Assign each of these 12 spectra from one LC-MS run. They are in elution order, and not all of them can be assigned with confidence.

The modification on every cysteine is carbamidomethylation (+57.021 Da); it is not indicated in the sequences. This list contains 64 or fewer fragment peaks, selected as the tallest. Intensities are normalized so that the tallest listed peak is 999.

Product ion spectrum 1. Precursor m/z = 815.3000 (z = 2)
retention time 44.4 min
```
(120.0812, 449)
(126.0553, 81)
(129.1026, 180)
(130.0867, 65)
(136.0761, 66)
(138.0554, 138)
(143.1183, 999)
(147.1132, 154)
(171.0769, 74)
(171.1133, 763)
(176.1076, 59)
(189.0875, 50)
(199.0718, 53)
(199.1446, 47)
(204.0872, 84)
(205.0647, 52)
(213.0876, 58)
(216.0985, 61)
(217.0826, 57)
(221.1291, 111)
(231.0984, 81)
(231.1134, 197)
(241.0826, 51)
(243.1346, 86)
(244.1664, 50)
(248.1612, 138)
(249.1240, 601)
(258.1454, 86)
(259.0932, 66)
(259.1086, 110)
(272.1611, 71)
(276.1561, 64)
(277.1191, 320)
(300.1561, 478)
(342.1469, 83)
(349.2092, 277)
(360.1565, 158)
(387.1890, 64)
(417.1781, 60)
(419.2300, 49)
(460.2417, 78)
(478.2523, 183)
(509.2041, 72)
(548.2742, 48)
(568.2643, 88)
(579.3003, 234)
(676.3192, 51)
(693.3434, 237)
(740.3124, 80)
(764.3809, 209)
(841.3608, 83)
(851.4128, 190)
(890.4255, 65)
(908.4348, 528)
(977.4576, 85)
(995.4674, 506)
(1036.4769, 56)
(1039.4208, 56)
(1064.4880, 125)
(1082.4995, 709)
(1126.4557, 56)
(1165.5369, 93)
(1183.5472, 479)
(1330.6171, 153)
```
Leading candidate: FEESS[Phospho]ETGDYEEK (prob. 75%); or FEES[Phospho]SETGDYEEK (prob. 20%)
The peaks do not settle the modification site.
Annotation for the first candidate: immonium F (120.08) | y1-H2O (129.10) | y1-NH3 (130.09) | immonium Y (136.08) | y1 (147.11) | a2 (249.12) | y2-H2O (258.15) | b2-H2O (259.11) | y2 (276.16) | b2 (277.12) | y3-H2O (387.19) | y4 (568.26) | y6 (740.31) | y7 (841.36) | y9-H3PO4 (1039.42) | y10-H3PO4 (1126.46)

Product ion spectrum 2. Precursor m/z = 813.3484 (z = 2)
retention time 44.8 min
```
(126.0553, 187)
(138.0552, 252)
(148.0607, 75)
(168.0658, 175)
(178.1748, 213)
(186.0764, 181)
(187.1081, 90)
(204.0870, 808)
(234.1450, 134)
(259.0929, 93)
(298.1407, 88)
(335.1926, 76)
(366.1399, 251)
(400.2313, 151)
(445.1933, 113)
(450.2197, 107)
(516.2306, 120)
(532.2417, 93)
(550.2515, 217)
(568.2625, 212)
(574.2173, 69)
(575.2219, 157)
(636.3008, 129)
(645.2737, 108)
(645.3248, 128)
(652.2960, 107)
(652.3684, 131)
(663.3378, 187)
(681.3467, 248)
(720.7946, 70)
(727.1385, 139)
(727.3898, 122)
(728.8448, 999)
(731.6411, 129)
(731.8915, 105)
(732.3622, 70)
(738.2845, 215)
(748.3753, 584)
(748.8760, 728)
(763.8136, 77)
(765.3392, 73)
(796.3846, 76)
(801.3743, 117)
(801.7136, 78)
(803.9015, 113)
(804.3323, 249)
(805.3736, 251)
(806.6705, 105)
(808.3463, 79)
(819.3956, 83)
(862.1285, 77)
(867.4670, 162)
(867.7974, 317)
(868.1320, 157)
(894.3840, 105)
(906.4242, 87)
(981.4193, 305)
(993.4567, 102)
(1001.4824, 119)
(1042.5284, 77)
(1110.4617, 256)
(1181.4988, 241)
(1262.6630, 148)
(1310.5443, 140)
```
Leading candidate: VSEEAESQ[Deamidated]Q[Deamidated]WDTSK (prob. 99%)
Annotation: b2 (187.11) | y2 (234.15) | b3-H2O (298.14) | y3 (335.19) | b4 (445.19) | y4 (450.22) | b5 (516.23) | y5 (636.30) | b6 (645.27) | y13++ (763.81) | y6 (765.34) | y7 (894.38) | y8 (981.42) | y9 (1110.46) | y10 (1181.50) | y11 (1310.54)

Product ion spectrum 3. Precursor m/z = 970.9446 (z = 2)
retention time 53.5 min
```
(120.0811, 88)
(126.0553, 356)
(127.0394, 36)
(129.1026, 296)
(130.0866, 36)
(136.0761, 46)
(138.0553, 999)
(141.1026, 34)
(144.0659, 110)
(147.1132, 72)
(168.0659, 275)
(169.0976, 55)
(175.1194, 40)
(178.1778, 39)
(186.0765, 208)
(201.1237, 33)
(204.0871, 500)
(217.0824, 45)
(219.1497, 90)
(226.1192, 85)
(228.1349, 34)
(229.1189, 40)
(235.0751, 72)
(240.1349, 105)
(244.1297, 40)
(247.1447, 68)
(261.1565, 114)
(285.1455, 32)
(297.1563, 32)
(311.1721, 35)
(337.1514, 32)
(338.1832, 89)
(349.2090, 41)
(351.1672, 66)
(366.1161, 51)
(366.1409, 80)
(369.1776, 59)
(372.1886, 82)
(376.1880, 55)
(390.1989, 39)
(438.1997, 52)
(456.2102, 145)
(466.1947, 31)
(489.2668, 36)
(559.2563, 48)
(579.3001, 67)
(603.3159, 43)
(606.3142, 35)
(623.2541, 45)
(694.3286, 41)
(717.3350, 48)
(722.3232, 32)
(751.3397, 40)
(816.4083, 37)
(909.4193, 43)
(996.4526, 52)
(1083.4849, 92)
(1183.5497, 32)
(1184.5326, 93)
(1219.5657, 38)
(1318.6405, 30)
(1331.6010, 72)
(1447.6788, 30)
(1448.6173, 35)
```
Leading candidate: M[Oxidation]SMKEVDEQMLNVQ[Deamidated]NK (prob. 85%)
Annotation: y1-H2O (129.10) | y1-NH3 (130.09) | y1 (147.11) | b2 (235.08) | y2-NH3 (244.13) | y2 (261.16) | b3 (366.12) | y3-H2O (372.19) | y3 (390.20) | y4 (489.27) | b5-CH4SO (559.26) | y5 (603.32) | b5 (623.25) | a6 (694.33) | b6 (722.32) | y10 (1219.57) | y11 (1318.64) | y12 (1447.68)

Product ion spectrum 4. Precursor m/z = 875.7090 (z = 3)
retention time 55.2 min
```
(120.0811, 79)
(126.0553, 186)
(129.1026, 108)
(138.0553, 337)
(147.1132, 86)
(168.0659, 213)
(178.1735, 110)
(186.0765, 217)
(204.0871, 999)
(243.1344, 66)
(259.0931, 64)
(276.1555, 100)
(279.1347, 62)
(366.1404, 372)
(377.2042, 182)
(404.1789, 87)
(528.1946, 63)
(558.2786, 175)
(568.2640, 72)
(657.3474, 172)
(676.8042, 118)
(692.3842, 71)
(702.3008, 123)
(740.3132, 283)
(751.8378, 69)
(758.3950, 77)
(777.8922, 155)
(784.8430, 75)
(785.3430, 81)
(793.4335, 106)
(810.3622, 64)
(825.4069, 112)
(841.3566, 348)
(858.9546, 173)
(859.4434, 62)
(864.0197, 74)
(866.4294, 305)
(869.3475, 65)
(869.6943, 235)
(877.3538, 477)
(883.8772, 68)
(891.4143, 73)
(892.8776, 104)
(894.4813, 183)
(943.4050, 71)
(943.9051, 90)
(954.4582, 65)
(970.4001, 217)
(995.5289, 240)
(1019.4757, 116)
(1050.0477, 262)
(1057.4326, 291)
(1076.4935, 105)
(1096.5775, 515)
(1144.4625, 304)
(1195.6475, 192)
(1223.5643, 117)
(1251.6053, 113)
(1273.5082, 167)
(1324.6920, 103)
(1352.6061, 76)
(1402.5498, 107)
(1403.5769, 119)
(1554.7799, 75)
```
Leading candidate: IEKFEDEGAGFEESSETGDYEEK (prob. 99%)
Annotation: immonium F (120.08) | y1-H2O (129.10) | y1 (147.11) | b2 (243.13) | y2 (276.16) | y4 (568.26) | b12++ (676.80) | y6 (740.31) | b14++ (784.84) | b14++ isotope (785.34) | y7 (841.36) | parent-H2O+++ (869.69) | b16-H2O++ (883.88) | b7 (891.41) | b16++ (892.88) | b17++ (943.41) | b17++ isotope (943.91) | y8 (970.40) | b9 (1019.48) | y9 (1057.43) | b10 (1076.49) | y10 (1144.46) | b11 (1223.56) | y11 (1273.51) | b12 (1352.61) | y12 (1402.55)

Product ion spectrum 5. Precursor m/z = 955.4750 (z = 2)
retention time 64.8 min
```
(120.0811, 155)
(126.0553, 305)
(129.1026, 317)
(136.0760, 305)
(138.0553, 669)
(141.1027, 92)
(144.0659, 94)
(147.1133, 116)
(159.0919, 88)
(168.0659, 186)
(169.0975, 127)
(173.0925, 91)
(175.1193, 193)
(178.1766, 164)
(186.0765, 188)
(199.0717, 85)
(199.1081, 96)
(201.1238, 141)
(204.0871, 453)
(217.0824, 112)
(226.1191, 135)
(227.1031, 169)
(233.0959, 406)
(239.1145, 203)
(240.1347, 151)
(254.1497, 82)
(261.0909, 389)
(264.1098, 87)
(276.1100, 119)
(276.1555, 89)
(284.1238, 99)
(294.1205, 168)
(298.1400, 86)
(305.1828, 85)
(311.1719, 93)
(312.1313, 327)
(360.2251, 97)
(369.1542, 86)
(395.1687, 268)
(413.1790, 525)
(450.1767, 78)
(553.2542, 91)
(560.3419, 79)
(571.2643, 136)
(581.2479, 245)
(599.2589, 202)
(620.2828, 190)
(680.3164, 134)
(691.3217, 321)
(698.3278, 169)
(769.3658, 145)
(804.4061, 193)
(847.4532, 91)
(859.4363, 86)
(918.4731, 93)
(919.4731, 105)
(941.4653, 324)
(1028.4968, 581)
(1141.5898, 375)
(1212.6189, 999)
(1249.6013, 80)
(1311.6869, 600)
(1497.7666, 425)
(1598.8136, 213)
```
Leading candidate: SSHTWVALSHIAGLCN[Deamidated]R (prob. 99%)
Annotation: immonium W (159.09) | y1 (175.12) | internal-LS (201.12) | internal-HT (239.11) | b3-H2O (294.12) | b3 (312.13) | b4-H2O (395.17) | b4 (413.18) | y3 (450.18) | a5 (571.26) | b5-H2O (581.25) | b5 (599.26) | y5 (620.28) | b6-H2O (680.32) | y6 (691.32) | b6 (698.33) | b7 (769.37) | y7 (804.41) | y15-H2O++ (859.44) | y8 (941.47) | y9 (1028.50) | y10 (1141.59) | y11 (1212.62) | y12 (1311.69) | y13 (1497.77) | y14 (1598.81)

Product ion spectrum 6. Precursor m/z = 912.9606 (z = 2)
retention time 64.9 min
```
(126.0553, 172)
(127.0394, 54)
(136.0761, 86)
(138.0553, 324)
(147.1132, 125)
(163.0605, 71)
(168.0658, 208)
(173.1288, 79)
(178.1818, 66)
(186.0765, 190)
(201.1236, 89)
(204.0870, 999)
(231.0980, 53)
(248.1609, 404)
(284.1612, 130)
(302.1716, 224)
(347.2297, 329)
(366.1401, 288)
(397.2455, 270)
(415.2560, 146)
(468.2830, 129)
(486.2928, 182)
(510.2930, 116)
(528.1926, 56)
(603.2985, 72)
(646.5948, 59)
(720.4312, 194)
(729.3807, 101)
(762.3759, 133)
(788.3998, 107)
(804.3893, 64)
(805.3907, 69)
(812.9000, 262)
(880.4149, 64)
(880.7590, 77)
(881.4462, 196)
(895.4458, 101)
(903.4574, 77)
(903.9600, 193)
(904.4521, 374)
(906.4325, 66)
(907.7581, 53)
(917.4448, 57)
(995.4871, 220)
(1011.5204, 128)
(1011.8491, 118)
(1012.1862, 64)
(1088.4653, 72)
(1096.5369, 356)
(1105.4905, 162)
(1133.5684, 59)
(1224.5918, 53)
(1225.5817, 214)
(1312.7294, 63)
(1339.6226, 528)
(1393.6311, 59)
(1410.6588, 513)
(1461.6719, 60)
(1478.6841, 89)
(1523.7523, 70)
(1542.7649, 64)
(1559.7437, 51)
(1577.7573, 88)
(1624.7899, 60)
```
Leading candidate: SITIANQ[Deamidated]TN[Deamidated]CPLYVTK (prob. 90%); or SITIAN[Deamidated]QTN[Deamidated]CPLYVTK (prob. 10%)
The peaks do not settle the modification site.
Annotation for the first candidate: immonium Y (136.08) | y1 (147.11) | a2 (173.13) | b2 (201.12) | internal-Q[Deamidated]T (231.10) | y2 (248.16) | b3-H2O (284.16) | b3 (302.17) | y3 (347.23) | b4-H2O (397.25) | b4 (415.26) | b5-H2O (468.28) | b5 (486.29) | y4 (510.29) | y6 (720.43) | b7 (729.38) | y13++ (762.38) | y14-NH3++ (804.39) | y14++ (812.90) | parent-H2O++ (903.96) | parent-NH3++ (904.45) | y8 (995.49) | b10-NH3 (1088.47) | y9 (1096.54) | b10 (1105.49) | y10 (1225.58) | y11 (1339.62) | y12-NH3 (1393.63) | y12 (1410.66) | b13-NH3 (1461.67) | b13 (1478.68) | y13 (1523.75) | b14-H2O (1559.74) | b14 (1577.76) | y14 (1624.79)

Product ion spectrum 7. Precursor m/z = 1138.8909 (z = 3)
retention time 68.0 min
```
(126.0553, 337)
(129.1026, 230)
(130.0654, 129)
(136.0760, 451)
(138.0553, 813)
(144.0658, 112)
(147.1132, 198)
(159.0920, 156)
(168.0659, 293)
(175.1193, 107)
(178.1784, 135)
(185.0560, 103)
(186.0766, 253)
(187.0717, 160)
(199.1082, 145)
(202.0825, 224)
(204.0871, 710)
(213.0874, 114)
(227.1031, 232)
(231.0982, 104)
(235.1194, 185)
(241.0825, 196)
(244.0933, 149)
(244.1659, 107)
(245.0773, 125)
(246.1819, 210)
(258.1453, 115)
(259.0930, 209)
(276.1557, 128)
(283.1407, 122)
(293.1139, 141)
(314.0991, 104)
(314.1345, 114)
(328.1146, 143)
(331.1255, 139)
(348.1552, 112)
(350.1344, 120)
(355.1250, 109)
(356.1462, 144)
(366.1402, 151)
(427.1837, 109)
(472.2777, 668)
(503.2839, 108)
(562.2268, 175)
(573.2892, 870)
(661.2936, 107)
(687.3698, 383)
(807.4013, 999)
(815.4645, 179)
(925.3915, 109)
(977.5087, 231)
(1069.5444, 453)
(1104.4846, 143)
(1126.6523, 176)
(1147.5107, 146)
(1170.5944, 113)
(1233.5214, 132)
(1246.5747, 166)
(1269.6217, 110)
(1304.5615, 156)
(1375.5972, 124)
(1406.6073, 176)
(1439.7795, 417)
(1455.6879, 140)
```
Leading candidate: AFQ[Deamidated]FVETHGEVCPANWTPESPTIKPSPTASK (prob. 85%)
Annotation: y1-H2O (129.10) | y1 (147.11) | immonium W (159.09) | internal-PAN (283.14) | internal-PES (314.13) | b3 (348.16) | y5 (503.28) | y6-NH3 (573.29) | y7 (687.37) | y8 (815.46) | y11 (1126.65) | b10 (1147.51) | b11 (1246.57) | b12 (1406.61) | y14 (1439.78)

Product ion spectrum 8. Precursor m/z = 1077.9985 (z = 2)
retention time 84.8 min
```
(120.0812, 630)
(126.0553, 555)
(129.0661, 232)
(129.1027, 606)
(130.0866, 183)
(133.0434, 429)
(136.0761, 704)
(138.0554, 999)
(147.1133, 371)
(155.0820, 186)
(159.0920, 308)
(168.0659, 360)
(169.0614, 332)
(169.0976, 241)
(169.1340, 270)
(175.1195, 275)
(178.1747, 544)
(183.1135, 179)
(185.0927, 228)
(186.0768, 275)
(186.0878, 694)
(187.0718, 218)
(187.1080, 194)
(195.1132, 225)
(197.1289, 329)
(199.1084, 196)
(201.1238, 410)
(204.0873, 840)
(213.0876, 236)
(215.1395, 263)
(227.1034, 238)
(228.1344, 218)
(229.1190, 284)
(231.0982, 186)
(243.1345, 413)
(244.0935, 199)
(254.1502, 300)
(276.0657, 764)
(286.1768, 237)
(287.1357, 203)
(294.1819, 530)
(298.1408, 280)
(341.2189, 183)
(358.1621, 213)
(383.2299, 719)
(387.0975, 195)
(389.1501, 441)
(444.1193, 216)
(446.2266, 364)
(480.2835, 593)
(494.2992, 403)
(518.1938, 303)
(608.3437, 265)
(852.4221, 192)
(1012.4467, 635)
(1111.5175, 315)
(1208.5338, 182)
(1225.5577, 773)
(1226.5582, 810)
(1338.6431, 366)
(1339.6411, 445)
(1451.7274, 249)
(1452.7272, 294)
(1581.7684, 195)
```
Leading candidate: GQCDLELINVCN[Deamidated]ENSLFK picked at isotope +1 (prob. 75%)
Annotation: immonium F (120.08) | y1-H2O (129.10) | y1-NH3 (130.09) | immonium C(cam) (133.04) | y1 (147.11) | b2-NH3 (169.06) | b2 (186.09) | y2 (294.18) | internal-LIN (341.22) | internal-DLE (358.16) | internal-CDL (389.15) | b4-NH3 (444.12) | y4 (494.30) | internal-CDLE (518.19) | y5 (608.34) | y7 (852.42) | y8 (1012.45) | y9 (1111.52) | y10-NH3 (1208.53) | y10 (1225.56) | y10 isotope (1226.56) | y11 (1338.64) | y11 isotope (1339.64) | y12 (1451.73) | y12 isotope (1452.73)

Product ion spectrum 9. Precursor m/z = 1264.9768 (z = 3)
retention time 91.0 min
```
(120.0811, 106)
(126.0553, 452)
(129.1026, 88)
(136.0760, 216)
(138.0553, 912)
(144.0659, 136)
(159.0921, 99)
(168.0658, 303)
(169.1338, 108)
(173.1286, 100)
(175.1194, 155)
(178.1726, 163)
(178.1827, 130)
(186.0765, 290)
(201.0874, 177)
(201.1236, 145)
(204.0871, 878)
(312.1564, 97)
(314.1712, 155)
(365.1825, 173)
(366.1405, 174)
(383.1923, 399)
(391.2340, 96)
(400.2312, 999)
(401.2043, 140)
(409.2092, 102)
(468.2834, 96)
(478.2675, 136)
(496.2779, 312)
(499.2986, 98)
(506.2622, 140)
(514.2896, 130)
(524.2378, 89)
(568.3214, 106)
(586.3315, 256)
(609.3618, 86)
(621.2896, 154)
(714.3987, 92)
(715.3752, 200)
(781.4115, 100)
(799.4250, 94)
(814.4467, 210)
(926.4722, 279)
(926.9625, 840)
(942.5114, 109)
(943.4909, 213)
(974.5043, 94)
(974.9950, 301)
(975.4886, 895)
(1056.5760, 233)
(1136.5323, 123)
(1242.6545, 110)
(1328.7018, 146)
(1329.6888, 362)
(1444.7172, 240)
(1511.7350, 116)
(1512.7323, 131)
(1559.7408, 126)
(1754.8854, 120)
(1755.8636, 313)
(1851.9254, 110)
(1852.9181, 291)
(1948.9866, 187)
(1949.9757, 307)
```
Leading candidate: EALSIIGDINTTTVSTPMPPPVDDSWLQVQ[Deamidated]SVPAGR (prob. 90%)
Annotation: immonium W (159.09) | y1 (175.12) | b2 (201.09) | internal-PVD (312.16) | b3 (314.17) | b4-H2O (383.19) | internal-PPPV (391.23) | y4 (400.23) | b4 (401.20) | internal-PPVD (409.21) | b5-H2O (496.28) | y5 (499.30) | internal-PPPVD (506.26) | b5 (514.29) | internal-PPVDD (524.24) | y6-H2O (568.32) | y6 (586.33) | b6-H2O (609.36) | internal-PPPVDD (621.29) | y7 (715.38) | b8-H2O (781.41) | b8 (799.43) | y8 (814.45) | y17++ (926.47) | y9 (942.51) | y18++ (975.00) | y12 (1328.70) | b13 (1329.69) | y16 (1754.89) | y17 (1851.93) | y18 (1948.99) | y18 isotope (1949.98)

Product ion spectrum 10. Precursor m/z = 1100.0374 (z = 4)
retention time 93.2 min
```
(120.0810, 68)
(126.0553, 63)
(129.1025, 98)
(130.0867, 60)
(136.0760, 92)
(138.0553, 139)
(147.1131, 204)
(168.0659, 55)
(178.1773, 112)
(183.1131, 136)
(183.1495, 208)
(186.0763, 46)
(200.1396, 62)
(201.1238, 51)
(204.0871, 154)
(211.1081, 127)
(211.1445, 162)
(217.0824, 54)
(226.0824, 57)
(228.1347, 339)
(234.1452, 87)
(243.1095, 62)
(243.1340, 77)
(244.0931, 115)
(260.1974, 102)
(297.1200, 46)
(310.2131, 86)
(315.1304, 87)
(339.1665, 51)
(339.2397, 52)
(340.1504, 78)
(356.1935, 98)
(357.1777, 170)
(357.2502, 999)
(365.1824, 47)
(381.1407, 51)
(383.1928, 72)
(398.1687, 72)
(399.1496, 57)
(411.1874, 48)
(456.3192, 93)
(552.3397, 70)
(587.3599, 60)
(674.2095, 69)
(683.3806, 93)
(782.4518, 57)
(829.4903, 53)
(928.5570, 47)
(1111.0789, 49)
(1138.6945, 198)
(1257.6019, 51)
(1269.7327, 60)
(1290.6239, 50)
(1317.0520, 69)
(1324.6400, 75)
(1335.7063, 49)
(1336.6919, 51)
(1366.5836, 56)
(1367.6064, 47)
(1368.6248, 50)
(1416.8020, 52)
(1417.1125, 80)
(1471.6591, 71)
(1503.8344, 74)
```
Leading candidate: LNQ[Deamidated]ATVTSNRPGLFYGQ[Deamidated]CSEICGSNHSFMPIVLEMVPLK (prob. 35%); or LNQ[Deamidated]ATVTSNRPGLFYGQCSEICGSN[Deamidated]HSFMPIVLEMVPLK (prob. 20%); or LNQ[Deamidated]ATVTSN[Deamidated]RPGLFYGQCSEICGSNHSFMPIVLEMVPLK (prob. 10%); or LNQ[Deamidated]ATVTSNRPGLFYGQCSEICGSNHSFMPIVLEMVPLK picked at isotope +1 (prob. 5%)
Annotation for the first candidate: immonium F (120.08) | y1-H2O (129.10) | y1-NH3 (130.09) | immonium Y (136.08) | y1 (147.11) | internal-TV-H2O (183.11) | internal-PI-CO (183.15) | a2 (200.14) | internal-TV (201.12) | b2-NH3 (211.11) | internal-PI (211.14) | internal-SE (217.08) | b2 (228.13) | internal-EI (243.13) | internal-NQ[Deamidated] (244.09) | y2 (260.20) | internal-PIV (310.21) | internal-NQ[Deamidated]A (315.13) | b3-H2O (339.17) | y3-H2O (339.24) | b3-NH3 (340.15) | b3 (357.18) | y3 (357.25) | b4-NH3 (411.19) | y4 (456.32) | internal-PIVLE (552.34) | y5 (587.36) | internal-PIVLEM (683.38) | y7 (829.49) | y8 (928.56) | y10 (1138.69) | y11 (1269.73) | b13-H2O (1335.71) | b13-NH3 (1336.69) | y12 (1416.80) | y13 (1503.83)

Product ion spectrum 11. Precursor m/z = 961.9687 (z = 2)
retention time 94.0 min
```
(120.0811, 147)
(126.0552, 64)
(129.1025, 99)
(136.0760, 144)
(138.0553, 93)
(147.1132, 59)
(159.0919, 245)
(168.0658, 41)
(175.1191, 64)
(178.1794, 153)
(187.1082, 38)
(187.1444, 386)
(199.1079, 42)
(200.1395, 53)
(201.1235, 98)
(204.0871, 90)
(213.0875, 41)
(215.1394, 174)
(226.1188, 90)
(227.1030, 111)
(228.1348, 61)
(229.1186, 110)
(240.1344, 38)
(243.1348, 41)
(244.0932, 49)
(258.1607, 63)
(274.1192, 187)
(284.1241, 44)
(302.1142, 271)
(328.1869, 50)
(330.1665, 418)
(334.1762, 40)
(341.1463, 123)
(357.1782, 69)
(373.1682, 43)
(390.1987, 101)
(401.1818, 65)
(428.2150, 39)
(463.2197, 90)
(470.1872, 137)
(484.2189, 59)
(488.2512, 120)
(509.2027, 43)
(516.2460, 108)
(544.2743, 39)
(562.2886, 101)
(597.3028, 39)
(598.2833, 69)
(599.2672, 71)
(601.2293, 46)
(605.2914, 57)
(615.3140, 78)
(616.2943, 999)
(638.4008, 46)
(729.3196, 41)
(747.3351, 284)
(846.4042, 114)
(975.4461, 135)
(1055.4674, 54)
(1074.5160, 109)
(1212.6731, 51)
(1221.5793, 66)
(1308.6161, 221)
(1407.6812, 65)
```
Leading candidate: TIDWVSFVEVMPQ[Deamidated]NQ[Deamidated]K (prob. 90%); or TIDWVSFVEVMPQ[Deamidated]N[Deamidated]QK (prob. 5%)
The peaks do not settle the modification site.
Annotation for the first candidate: immonium F (120.08) | y1-H2O (129.10) | y1 (147.11) | immonium W (159.09) | internal-VS (187.11) | a2 (187.14) | internal-PQ[Deamidated]-CO (199.11) | internal-ID-CO (201.12) | b2 (215.14) | internal-PQ[Deamidated] (227.10) | internal-ID (229.12) | internal-Q[Deamidated]N (244.09) | internal-DW-CO (274.12) | internal-DW (302.11) | internal-VEV (328.19) | b3 (330.17) | internal-VSF (334.18) | internal-PQ[Deamidated]N (341.15) | y3-NH3 (373.17) | y3 (390.20) | internal-DWV (401.18) | internal-SFVE (463.22) | internal-PQ[Deamidated]NQ[Deamidated] (470.19) | a4 (488.25) | b4 (516.25) | b5-H2O (597.30) | y5-NH3 (599.27) | b5 (615.31) | y5 (616.29) | y6 (747.34) | y7 (846.40) | y8 (975.45) | y9 (1074.52) | y10 (1221.58) | y11 (1308.62) | y12 (1407.68)

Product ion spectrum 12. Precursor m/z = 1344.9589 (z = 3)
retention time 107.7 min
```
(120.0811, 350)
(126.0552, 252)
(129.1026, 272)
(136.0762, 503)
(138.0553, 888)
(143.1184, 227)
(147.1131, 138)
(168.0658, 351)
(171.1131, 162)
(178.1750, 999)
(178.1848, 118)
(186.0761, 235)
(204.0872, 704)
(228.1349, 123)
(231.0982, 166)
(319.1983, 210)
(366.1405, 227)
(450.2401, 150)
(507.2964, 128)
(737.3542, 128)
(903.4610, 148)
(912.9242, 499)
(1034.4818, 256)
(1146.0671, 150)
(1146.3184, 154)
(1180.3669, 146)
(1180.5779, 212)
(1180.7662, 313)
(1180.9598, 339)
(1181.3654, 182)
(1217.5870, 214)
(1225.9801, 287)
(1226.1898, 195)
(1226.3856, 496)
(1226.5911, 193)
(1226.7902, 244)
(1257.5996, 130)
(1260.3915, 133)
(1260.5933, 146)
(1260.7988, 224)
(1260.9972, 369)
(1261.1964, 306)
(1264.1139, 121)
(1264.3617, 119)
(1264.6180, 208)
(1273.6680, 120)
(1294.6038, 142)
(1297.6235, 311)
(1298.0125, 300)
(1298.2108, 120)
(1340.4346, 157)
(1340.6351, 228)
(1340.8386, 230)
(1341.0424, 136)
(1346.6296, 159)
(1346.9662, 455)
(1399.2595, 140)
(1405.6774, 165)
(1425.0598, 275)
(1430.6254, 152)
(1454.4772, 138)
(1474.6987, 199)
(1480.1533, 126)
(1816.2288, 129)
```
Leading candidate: no confident match

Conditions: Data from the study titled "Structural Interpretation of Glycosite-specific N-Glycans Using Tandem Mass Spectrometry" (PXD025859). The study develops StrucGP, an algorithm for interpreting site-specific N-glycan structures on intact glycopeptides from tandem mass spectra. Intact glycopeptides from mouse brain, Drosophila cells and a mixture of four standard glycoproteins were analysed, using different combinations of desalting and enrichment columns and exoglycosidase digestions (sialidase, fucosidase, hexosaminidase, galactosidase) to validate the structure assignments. Experimental condition: organism: Mus musculus; material: brain; treatment: sialidase. The proteins were cleaved with trypsin. Note that the data were acquired on Orbitrap Fusion Lumos with HCD fragmentation.